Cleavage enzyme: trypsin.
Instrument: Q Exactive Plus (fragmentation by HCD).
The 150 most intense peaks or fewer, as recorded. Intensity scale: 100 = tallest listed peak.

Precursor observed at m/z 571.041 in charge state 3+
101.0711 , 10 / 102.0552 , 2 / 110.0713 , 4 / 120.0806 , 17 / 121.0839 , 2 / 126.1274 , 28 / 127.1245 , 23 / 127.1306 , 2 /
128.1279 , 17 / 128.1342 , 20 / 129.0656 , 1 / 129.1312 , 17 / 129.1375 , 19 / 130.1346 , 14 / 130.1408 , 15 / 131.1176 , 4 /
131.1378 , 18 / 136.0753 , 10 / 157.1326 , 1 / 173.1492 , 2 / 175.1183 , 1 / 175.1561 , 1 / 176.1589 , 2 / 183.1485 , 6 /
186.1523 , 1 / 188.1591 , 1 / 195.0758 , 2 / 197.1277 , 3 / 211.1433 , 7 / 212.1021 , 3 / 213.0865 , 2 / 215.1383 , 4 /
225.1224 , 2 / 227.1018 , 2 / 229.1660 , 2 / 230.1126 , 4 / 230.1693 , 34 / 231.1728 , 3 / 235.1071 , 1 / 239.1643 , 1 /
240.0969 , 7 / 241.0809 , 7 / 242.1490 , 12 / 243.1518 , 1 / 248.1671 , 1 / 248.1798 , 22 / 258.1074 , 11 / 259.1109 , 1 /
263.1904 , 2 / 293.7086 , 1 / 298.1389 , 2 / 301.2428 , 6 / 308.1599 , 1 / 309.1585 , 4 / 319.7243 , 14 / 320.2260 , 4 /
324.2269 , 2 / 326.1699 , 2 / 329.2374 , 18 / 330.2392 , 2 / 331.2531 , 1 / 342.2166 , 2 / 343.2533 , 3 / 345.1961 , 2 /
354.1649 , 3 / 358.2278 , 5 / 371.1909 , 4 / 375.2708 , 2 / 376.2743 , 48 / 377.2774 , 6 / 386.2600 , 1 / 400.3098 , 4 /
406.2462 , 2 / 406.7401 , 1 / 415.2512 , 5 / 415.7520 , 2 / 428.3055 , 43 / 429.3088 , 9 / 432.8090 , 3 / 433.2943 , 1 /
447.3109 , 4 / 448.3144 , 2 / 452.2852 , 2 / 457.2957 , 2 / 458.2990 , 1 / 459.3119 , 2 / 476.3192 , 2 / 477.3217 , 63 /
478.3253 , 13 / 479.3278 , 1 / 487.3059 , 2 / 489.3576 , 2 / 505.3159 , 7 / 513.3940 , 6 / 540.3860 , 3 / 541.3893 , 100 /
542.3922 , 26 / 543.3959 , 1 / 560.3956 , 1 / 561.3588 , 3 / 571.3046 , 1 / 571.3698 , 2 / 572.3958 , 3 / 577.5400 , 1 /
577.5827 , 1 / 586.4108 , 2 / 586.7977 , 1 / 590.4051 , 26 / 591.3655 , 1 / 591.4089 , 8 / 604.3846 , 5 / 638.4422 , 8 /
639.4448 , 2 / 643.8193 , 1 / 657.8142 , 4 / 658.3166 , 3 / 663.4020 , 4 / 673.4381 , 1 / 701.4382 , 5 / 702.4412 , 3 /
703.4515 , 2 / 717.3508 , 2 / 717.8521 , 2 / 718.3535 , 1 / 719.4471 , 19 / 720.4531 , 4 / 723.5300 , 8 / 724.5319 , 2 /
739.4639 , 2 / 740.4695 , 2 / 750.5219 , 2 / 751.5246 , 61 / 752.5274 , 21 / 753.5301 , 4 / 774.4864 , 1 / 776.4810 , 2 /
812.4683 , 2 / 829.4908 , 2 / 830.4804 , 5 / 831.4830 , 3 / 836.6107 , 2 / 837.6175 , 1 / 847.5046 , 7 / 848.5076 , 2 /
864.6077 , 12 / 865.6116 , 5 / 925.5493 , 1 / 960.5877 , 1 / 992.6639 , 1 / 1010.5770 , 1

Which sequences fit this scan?
[TMT6plex]-VVIPLLQELTK[TMT6plex]
Posterior probability: 99%

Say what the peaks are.
imm Q = 101.0711; imm E = 102.0552; tag reporter = 126.1274; tag reporter = 127.1245; tag reporter = 127.1306; tag reporter = 128.1279; tag reporter = 128.1342; tag reporter = 129.1312; tag reporter = 129.1375; tag reporter = 130.1346; tag reporter = 130.1408; tag reporter = 131.1378; int IP-CO = 183.1485; int LT-H2O = 197.1277; int IP = 211.1433; int LT = 215.1383; int QE-CO = 230.1126; cleaved tag = 230.1693; cleaved tag iso1 = 231.1728; y_2^2 = 239.1643; int QE-H2O = 240.0969; int LQ = 242.1490; int LQ iso1 = 243.1518; int QE = 258.1074; int QE iso1 = 259.1109; a_1 = 301.2428; int IPL = 324.2269; b_1 = 329.2374; b_1 iso1 = 330.2392; int LQE = 371.1909; y_1 = 376.2743; y_1 iso1 = 377.2774; a_2 = 400.3098; y_5-H2O^2 = 415.2512; y_5-H2O^2 iso1 = 415.7520; b_2 = 428.3055; b_2 iso1 = 429.3088; int PLLQ = 452.2852; y_2-H2O = 459.3119; y_2 = 477.3217; y_2 iso1 = 478.3253; y_2 iso2 = 479.3278; a_3 = 513.3940; b_3 = 541.3893; b_3 iso1 = 542.3922; b_3 iso2 = 543.3959; y_3-H2O = 572.3958; y_3 = 590.4051; y_3 iso1 = 591.4089; b_4 = 638.4422; b_4 iso1 = 639.4448; y_4-H2O = 701.4382; y_4-H2O iso1 = 702.4412; y_4 = 719.4471; y_4 iso1 = 720.4531; a_5 = 723.5300; a_5 iso1 = 724.5319; b_5 = 751.5246; b_5 iso1 = 752.5274; b_5 iso2 = 753.5301; y_5-H2O = 829.4908; y_5-NH3 = 830.4804; y_5-NH3 iso1 = 831.4830; a_6 = 836.6107; a_6 iso1 = 837.6175; y_5 = 847.5046; y_5 iso1 = 848.5076; b_6 = 864.6077; b_6 iso1 = 865.6116; y_6 = 960.5877; b_7 = 992.6639